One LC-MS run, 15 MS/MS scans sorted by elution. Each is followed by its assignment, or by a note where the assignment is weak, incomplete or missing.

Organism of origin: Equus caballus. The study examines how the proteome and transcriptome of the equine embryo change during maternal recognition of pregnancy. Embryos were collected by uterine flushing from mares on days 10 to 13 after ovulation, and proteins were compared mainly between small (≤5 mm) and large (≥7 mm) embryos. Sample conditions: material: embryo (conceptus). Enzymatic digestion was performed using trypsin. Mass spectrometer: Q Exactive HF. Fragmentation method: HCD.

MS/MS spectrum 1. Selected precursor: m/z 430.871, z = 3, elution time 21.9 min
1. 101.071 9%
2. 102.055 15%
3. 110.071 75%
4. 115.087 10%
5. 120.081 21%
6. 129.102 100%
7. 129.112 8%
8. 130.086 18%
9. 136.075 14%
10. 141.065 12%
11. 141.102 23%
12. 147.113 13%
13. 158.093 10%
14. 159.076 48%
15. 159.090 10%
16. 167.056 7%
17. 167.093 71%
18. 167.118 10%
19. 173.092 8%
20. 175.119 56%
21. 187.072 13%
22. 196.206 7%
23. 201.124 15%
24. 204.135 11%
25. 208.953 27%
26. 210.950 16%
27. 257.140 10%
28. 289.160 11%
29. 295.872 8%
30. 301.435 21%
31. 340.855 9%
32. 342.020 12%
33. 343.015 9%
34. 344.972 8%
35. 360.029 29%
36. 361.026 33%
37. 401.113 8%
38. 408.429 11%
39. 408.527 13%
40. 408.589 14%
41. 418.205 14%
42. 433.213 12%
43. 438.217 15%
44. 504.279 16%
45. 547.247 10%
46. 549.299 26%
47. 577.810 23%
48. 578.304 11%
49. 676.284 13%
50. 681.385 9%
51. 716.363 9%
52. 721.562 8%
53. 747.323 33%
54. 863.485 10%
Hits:
#1 DAEVKAEEENR isolated at M+1 (prob. 99%)
Molecular formula: C51H84N16O23
Measured neutral mass: 1289.591 Da (M+1 peak)
Peaks accounted for: 102.055 imm E, 129.112 imm R, 158.093 y1-NH3, 159.076 a2, 175.119 y1, 187.072 b2, 289.160 y2, 418.205 y3, 438.217 y7^2, 547.247 y4, 676.284 y5, 747.323 y6

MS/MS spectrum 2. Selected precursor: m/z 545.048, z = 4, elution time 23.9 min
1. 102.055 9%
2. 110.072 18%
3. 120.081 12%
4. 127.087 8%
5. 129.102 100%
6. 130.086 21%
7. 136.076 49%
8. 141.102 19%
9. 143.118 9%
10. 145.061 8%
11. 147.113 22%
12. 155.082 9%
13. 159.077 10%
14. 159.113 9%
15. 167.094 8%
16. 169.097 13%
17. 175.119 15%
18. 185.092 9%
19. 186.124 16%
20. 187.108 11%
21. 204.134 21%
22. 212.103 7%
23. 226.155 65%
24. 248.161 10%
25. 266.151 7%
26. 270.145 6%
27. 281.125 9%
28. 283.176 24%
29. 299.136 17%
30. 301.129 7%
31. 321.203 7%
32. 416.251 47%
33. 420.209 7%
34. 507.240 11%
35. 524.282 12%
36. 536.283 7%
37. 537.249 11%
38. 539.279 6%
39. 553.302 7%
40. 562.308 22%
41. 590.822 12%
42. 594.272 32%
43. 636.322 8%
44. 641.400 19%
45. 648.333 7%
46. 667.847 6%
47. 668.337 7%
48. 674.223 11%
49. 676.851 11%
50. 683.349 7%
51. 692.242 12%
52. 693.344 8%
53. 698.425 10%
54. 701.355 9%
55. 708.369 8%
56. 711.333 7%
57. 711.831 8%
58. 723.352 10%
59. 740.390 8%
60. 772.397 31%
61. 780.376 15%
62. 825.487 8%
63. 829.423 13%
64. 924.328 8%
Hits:
#1 (cam)-SGPKPFSAPKPGGSPSPKPATK (prob. 20%)
#2 SGPKPFSAPK(cam)PGGSPSPKPATK (prob. 10%)
#3 something unlisted (prob. 70%)
Measured neutral mass: 2176.163 Da
Peaks accounted for (top candidate): 120.081 imm F, 129.102 y1-H2O, 130.086 y1-NH3, 145.061 b1, 147.113 y1, 212.103 internal-PGG, 248.161 y2, 270.145 internal-PAT, 281.125 b3-H2O, 283.176 internal-GPK, 299.136 b3, 321.203 y6^2, 416.251 y4, 524.282 b5, 553.302 y12-H2O^2, 562.308 y12^2, 641.400 y6, 667.847 b14-H2O^2, 668.337 b14-NH3^2, 676.851 b14^2, 825.487 y8, 829.423 b8

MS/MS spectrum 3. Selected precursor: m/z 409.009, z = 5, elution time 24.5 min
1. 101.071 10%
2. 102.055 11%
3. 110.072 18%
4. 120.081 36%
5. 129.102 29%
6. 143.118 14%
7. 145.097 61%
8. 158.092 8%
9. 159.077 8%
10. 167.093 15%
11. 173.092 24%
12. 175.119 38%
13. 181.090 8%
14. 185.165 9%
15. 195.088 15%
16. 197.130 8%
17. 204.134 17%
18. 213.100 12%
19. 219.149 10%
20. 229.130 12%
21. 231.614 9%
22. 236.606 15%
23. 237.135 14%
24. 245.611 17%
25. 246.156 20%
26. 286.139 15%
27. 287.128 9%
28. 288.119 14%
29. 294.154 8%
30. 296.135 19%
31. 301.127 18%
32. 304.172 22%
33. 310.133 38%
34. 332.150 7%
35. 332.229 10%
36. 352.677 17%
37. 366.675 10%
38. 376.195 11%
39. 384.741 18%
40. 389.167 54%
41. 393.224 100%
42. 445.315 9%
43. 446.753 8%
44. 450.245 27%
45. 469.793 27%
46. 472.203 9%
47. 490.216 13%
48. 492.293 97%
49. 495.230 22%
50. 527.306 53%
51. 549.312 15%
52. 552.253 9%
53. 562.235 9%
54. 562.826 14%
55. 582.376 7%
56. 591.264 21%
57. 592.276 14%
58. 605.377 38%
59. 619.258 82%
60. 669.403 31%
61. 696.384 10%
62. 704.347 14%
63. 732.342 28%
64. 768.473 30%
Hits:
#1 KMHGDLMYLFVITAEDR isolated at M+2 (prob. 70%)
#2 something unlisted (prob. 30%)
Measured neutral mass: 2040.009 Da (M+2 peak)
Peaks accounted for: 110.072 imm H, 120.081 imm F, 158.092 y1-NH3, 175.119 y1, 236.606 y4-H2O^2, 245.611 y4^2, 287.128 y5-H2O^2, 296.135 y5^2, 352.677 y6^2, 472.203 y4-H2O, 490.216 y4, 591.264 y5, 704.347 y6

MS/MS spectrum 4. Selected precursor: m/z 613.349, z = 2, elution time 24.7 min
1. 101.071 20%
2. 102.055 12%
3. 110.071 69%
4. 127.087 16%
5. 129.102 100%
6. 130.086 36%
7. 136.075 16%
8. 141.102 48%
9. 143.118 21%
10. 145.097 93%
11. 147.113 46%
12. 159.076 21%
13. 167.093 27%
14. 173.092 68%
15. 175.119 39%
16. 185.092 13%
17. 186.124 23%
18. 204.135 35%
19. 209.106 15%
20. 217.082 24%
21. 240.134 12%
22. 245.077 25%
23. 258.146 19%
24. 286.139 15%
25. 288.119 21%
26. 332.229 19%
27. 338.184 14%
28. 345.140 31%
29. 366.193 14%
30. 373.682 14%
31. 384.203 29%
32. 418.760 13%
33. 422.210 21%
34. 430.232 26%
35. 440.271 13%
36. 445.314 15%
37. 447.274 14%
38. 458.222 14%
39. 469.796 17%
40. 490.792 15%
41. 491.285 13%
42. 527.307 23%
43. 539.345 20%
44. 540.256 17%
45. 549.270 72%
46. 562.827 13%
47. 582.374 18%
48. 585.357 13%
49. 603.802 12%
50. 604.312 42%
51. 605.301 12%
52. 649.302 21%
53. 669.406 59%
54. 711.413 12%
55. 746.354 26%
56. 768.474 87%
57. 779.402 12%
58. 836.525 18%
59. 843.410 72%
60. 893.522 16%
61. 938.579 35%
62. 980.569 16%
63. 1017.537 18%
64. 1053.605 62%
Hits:
#1 TADGIVSHLK(cam)K (prob. 75%)
#2 something unlisted (prob. 25%)
Measured neutral mass: 1224.683 Da
Peaks accounted for: 110.071 imm H, 129.102 y1-H2O, 130.086 y1-NH3, 145.097 a2, 147.113 y1, 173.092 b2, 286.139 internal-DGI, 288.119 b3, 332.229 y2, 338.184 internal-SHL, 345.140 b4, 430.232 a5, 445.314 y3, 458.222 b5, 469.796 y8^2, 527.307 y9^2, 562.827 y10^2, 582.374 y4, 669.406 y5, 768.474 y6, 938.579 y8, 1053.605 y9

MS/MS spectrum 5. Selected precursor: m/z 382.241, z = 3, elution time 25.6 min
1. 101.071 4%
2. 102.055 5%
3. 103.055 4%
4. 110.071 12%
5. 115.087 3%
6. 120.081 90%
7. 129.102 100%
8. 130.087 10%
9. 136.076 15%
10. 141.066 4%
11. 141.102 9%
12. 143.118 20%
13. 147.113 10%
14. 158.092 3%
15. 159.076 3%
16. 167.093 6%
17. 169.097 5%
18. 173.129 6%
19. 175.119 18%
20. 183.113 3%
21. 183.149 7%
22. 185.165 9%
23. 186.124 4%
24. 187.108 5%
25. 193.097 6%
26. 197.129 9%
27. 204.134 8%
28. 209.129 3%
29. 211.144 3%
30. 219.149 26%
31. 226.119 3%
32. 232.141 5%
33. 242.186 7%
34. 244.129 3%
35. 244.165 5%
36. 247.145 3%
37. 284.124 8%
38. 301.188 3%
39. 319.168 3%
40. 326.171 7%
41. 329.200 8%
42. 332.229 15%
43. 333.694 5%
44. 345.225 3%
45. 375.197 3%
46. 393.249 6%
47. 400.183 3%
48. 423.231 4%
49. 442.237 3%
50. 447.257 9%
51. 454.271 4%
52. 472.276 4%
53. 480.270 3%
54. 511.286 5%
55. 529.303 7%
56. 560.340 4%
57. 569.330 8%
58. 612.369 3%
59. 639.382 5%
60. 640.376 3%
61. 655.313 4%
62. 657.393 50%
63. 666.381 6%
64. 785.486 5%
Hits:
#1 FVIKPIDK(cam)K (prob. 70%)
#2 something unlisted (prob. 30%)
Measured neutral mass: 1143.701 Da
Peaks accounted for: 120.081 imm F, 129.102 y1-H2O, 130.087 y1-NH3, 147.113 y1, 219.149 a2, 247.145 b2, 326.171 internal-PID, 329.200 y5^2, 332.229 y2, 393.249 y6^2, 447.257 y3, 511.286 internal-PIDK(cam), 560.340 y4, 639.382 y5-H2O, 657.393 y5, 785.486 y6

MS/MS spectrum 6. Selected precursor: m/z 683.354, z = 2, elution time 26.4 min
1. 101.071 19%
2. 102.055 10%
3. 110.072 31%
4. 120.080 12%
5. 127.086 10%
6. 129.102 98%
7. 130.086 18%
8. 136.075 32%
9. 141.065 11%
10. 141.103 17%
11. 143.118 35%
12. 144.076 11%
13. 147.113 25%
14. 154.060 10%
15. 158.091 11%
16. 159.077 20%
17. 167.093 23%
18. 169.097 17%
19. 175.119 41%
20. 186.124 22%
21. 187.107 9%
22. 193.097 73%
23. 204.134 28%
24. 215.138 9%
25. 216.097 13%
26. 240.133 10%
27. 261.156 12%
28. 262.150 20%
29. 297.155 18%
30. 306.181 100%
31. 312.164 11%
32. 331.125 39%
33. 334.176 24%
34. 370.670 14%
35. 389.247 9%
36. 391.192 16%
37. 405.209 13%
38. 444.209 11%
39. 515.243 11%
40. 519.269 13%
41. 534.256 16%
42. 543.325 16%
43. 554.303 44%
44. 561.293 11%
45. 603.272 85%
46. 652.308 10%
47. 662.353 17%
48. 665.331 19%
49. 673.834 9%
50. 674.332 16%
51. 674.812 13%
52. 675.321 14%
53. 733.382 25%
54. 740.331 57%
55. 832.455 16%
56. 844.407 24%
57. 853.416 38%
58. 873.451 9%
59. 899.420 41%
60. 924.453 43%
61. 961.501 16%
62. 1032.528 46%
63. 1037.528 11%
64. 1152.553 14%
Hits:
#1 (cam)-YLAEVATGDNKK (prob. 65%)
#2 something unlisted (prob. 35%)
Measured neutral mass: 1364.693 Da
Peaks accounted for: 102.055 imm E, 129.102 y1-H2O, 130.086 y1-NH3, 136.075 imm Y, 147.113 y1, 193.097 a1, 306.181 a2, 334.176 b2, 389.247 y3, 405.209 b3, 534.256 b4, 561.293 y5, 662.353 y6, 733.382 y7, 832.455 y8, 844.407 b8-H2O, 961.501 y9, 1032.528 y10

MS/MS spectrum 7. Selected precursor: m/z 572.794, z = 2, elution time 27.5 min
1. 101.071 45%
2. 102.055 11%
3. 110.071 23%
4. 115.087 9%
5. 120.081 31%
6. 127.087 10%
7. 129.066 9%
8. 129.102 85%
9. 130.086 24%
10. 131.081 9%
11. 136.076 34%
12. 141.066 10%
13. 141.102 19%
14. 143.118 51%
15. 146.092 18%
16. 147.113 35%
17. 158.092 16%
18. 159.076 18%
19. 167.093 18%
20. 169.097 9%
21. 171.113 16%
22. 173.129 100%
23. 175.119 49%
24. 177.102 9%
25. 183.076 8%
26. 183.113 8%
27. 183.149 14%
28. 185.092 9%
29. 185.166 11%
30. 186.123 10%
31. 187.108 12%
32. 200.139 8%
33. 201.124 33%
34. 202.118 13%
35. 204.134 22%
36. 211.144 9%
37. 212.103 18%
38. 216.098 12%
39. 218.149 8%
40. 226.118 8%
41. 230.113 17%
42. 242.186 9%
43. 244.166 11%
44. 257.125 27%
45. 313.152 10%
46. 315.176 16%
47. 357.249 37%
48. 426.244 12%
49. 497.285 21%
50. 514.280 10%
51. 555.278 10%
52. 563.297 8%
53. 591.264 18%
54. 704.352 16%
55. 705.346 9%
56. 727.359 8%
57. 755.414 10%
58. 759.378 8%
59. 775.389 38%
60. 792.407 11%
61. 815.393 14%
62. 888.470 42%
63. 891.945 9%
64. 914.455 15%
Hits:
#1 (cam)-AQLAIC(cam)QQR (prob. 85%)
#2 something unlisted (prob. 15%)
Molecular formula: C46H81N17O15S
Measured neutral mass: 1143.573 Da
Peaks accounted for: 101.071 a1, 129.066 b1, 158.092 y1-NH3, 175.119 y1, 257.125 b2, 591.264 y4, 704.352 y5, 775.389 y6, 888.470 y7

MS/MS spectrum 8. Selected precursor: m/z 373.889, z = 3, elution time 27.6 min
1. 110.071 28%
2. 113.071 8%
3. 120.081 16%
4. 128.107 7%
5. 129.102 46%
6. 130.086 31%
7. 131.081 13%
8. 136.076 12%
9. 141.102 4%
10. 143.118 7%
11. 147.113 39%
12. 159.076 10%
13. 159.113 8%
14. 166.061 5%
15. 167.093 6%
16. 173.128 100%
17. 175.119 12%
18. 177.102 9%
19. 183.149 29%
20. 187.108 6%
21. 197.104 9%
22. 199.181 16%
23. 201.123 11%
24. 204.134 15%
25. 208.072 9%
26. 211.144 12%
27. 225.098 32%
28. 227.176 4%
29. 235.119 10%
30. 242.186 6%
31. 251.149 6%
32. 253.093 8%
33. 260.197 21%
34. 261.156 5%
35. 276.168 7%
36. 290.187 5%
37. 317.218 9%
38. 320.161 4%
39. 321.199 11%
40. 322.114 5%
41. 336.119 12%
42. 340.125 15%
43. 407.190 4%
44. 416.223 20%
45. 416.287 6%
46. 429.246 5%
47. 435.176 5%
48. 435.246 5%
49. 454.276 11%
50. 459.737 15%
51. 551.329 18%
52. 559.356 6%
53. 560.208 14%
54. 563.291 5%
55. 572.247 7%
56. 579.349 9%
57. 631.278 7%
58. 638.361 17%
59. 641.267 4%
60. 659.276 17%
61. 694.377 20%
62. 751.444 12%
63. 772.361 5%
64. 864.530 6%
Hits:
#1 GTPLISPH(cam)IK (prob. 75%)
#2 something unlisted (prob. 25%)
Measured neutral mass: 1118.645 Da
Peaks accounted for: 110.071 imm H, 129.102 y1-H2O, 130.086 y1-NH3, 131.081 a2, 147.113 y1, 159.076 b2, 242.186 y2-H2O, 260.197 y2, 276.168 y4^2, 321.199 y8^3, 454.276 y3, 551.329 y4, 638.361 y5, 751.444 y6, 864.530 y7

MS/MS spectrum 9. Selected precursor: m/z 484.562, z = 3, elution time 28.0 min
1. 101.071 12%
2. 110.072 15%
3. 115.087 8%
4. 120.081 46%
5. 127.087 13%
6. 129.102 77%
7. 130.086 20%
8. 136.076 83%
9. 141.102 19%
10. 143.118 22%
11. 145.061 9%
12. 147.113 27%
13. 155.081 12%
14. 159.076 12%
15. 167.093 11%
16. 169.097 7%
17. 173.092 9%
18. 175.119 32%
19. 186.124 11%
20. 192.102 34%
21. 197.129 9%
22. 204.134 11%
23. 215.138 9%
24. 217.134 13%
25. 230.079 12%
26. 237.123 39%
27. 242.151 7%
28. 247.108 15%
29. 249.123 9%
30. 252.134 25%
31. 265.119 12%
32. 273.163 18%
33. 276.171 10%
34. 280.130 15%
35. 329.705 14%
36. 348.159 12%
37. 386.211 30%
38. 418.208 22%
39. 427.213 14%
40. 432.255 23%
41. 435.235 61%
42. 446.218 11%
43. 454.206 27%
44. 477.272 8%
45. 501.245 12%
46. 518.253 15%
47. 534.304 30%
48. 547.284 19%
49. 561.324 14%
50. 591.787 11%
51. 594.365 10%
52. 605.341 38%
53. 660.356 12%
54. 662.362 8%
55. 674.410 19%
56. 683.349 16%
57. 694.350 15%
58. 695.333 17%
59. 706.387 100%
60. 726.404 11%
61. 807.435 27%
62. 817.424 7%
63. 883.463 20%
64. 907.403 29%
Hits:
#1 DGPFKPDH(cam)YRY (prob. 70%)
#2 something unlisted (prob. 30%)
Measured neutral mass: 1450.664 Da
Peaks accounted for: 110.072 imm H, 120.081 imm F, 136.076 imm Y, 145.061 a2, 427.213 y9^3, 446.218 y10^3, 454.206 y6^2, 501.245 y3, 518.253 y7^2, 591.787 y8^2, 907.403 y6

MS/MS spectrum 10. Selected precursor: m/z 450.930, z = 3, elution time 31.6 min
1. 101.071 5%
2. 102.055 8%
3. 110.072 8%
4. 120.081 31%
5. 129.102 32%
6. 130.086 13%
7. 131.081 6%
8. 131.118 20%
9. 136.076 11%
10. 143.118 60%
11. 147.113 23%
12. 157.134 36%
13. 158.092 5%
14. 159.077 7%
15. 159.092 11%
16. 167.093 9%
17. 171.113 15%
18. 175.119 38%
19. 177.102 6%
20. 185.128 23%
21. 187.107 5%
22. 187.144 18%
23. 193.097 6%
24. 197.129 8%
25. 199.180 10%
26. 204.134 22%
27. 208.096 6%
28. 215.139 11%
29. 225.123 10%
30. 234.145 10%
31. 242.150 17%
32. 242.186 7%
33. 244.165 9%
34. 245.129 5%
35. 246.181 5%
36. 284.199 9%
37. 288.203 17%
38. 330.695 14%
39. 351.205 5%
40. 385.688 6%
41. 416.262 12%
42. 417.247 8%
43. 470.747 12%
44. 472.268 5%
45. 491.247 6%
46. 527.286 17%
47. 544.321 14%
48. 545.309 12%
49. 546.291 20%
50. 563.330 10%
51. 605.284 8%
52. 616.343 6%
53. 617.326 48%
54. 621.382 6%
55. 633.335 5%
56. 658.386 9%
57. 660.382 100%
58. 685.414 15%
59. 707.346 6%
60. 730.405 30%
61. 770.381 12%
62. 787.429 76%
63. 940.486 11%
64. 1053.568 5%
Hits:
#1 LAILGIH(cam)NEVSK (prob. 45%)
#2 LAILGIHNE(cam)VSK (prob. 30%)
#3 something unlisted (prob. 25%)
Measured neutral mass: 1349.768 Da
Peaks accounted for (top candidate): 102.055 imm E, 110.072 imm H, 129.102 y1-H2O, 130.086 y1-NH3, 147.113 y1, 157.134 a2, 185.128 b2, 234.145 y2, 385.688 y6^2, 470.747 y8^2, 527.286 y9^2, 770.381 y6, 940.486 y8, 1053.568 y9

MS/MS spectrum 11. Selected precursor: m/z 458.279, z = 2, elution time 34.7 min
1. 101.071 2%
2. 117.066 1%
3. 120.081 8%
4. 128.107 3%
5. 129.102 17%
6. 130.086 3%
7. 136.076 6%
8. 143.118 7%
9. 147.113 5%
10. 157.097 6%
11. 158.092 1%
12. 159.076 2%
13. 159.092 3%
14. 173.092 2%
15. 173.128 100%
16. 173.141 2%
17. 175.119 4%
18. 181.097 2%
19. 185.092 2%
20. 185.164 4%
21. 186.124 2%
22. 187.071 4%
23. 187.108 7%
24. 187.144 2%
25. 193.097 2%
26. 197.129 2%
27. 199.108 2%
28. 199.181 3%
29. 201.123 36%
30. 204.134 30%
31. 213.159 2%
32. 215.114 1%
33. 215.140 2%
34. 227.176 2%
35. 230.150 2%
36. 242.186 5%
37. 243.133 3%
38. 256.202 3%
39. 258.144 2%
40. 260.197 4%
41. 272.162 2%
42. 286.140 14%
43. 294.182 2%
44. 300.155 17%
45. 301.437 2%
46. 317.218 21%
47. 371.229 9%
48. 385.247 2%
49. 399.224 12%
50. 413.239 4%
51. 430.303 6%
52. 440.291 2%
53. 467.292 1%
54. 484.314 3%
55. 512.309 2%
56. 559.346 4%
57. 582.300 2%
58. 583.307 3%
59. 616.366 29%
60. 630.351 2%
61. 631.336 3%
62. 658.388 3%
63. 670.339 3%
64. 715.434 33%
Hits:
#1 SLVGEIIK(cam) (prob. 35%)
#2 SLVGE(cam)IIK (prob. 20%)
#3 something unlisted (prob. 45%)
Measured neutral mass: 914.543 Da
Peaks accounted for (top candidate): 129.102 internal-VG-CO, 157.097 internal-VG, 159.076 internal-GE-CO, 173.128 a2, 185.164 internal-LV-CO, 186.124 y1-H2O, 187.071 internal-GE, 187.108 y1-NH3, 199.181 internal-II-CO, 201.123 b2, 204.134 y1, 213.159 internal-LV, 215.140 internal-EI-CO, 227.176 internal-II, 243.133 internal-EI, 286.140 internal-VGE, 300.155 internal-GEI, 317.218 y2, 399.224 internal-LVGE, 413.239 internal-GEII, 430.303 y3, 559.346 y4, 616.366 y5, 715.434 y6

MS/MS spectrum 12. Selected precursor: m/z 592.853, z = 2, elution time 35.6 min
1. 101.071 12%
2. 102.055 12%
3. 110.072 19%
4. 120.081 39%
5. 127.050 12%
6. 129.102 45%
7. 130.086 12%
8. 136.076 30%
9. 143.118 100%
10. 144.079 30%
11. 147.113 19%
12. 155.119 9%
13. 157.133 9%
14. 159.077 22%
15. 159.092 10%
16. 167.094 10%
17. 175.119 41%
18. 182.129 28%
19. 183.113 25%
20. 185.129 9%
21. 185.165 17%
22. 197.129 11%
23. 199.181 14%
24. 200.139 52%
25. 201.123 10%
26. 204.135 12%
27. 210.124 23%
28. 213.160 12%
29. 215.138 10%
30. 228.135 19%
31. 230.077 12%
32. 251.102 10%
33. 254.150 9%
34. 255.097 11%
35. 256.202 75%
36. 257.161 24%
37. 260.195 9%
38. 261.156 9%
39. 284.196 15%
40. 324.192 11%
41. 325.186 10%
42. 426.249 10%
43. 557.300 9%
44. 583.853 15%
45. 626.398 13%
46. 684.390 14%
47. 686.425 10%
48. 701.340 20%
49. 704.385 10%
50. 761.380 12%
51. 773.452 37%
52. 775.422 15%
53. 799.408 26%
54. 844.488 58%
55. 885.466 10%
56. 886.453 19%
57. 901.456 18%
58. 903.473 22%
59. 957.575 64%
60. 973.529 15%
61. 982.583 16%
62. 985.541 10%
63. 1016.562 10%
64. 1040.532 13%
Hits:
#1 QVIASD(cam)LILR (prob. 70%)
#2 something unlisted (prob. 30%)
Measured neutral mass: 1183.691 Da
Peaks accounted for: 101.071 a1, 175.119 y1, 200.139 a2, 210.124 b2-H2O, 228.135 b2, 284.196 internal-VIA, 324.192 b3-NH3, 583.853 prec-H2O^2, 686.425 y5, 773.452 y6, 844.488 y7, 957.575 y8

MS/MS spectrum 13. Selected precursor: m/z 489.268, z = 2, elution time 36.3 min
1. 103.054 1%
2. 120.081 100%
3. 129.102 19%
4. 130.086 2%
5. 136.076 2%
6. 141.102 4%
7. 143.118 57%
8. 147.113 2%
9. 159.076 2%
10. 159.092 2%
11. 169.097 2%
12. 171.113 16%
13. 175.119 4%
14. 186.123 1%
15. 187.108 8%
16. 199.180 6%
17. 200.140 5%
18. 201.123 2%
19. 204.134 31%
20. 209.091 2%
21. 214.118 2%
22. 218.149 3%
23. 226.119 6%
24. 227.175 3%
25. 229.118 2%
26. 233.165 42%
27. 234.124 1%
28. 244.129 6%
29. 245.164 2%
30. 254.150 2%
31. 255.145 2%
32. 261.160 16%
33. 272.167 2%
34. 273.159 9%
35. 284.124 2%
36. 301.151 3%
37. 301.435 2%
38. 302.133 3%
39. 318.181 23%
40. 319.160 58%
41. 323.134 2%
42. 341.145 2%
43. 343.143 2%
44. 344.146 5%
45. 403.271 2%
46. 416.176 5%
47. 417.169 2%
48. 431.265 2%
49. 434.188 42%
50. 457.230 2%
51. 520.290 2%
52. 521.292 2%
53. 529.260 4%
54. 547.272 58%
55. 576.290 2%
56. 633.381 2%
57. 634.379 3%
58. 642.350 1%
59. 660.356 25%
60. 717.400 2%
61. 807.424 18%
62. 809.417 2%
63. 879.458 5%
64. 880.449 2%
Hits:
#1 GLFIIDD(cam)K (prob. 55%)
#2 GLFIIDDK(cam) (prob. 20%)
#3 something unlisted (prob. 25%)
Measured neutral mass: 976.521 Da
Peaks accounted for (top candidate): 120.081 imm F, 129.102 y1-H2O, 130.086 y1-NH3, 143.118 a2, 147.113 y1, 171.113 b2, 199.180 internal-II-CO, 201.123 internal-ID-CO, 227.175 internal-II, 229.118 internal-ID, 233.165 internal-LF-CO, 261.160 internal-LF, 301.151 y2-H2O, 302.133 y2-NH3, 318.181 b3, 319.160 y2, 403.271 a4, 416.176 y3-H2O, 431.265 b4, 434.188 y3, 529.260 y4-H2O, 547.272 y4, 642.350 y5-H2O, 660.356 y5, 807.424 y6

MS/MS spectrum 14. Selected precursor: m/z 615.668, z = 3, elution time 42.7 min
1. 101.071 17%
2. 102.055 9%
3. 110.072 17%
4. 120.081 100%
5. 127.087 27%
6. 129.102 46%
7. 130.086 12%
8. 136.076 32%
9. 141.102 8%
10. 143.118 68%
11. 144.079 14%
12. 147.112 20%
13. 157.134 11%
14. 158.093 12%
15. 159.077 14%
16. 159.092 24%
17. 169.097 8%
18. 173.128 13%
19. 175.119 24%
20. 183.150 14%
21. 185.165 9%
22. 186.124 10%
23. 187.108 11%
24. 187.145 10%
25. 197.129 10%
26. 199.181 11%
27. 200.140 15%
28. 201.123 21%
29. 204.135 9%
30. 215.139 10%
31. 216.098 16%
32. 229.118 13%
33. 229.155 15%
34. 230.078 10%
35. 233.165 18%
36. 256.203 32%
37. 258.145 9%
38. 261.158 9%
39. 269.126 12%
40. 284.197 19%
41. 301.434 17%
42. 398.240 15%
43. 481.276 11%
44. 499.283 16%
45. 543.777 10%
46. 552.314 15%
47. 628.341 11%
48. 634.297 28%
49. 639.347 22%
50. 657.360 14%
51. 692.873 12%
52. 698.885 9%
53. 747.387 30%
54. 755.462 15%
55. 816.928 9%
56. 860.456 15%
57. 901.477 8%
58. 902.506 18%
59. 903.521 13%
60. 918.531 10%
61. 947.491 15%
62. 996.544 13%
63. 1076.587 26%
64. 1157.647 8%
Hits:
#1 (cam)-IINTASIQSLIC(cam)NNVK (prob. 75%)
#2 something unlisted (prob. 25%)
Measured neutral mass: 1843.982 Da
Peaks accounted for: 101.071 imm Q, 129.102 y1-H2O, 130.086 y1-NH3, 143.118 a1, 147.112 y1, 229.155 y2-NH3, 256.203 a2, 284.197 b2, 398.240 b3, 481.276 b4-H2O, 499.283 b4, 552.314 b5-H2O, 634.297 y5, 639.347 b6-H2O, 657.360 b6, 747.387 y6, 860.456 y7, 947.491 y8

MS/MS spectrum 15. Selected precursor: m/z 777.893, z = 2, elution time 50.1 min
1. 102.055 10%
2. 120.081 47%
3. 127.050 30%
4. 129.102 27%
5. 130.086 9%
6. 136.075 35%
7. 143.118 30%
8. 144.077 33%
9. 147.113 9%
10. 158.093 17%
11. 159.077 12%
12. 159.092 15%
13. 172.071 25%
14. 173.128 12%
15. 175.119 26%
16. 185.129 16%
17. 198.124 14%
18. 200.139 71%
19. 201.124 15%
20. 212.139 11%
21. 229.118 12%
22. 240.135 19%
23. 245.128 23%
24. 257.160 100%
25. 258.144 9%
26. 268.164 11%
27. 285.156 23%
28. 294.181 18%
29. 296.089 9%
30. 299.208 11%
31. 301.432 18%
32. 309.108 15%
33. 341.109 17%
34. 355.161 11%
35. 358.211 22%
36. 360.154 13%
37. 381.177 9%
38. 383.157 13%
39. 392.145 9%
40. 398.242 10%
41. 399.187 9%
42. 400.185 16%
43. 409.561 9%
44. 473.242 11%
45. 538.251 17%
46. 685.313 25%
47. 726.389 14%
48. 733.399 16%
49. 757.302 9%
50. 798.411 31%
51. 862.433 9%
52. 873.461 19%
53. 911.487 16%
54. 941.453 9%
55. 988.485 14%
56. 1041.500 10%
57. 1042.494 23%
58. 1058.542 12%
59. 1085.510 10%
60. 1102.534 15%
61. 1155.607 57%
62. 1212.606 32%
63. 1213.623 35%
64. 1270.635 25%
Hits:
#1 (cam)-NLDPFLLFDEFK (prob. 85%)
#2 something unlisted (prob. 15%)
Molecular formula: C75H107N15O21
Measured neutral mass: 1553.771 Da
Peaks accounted for: 102.055 imm E, 120.081 imm F, 129.102 y1-H2O, 130.086 y1-NH3, 144.077 a1, 147.113 y1, 172.071 b1, 257.160 a2, 285.156 b2, 294.181 y2, 358.211 internal-PFL, 360.154 internal-DPF, 383.157 b3-NH3, 392.145 internal-FDE, 400.185 b3, 473.242 internal-LDPF, 538.251 y4, 685.313 y5, 798.411 y6, 911.487 y7, 1155.607 y9, 1270.635 y10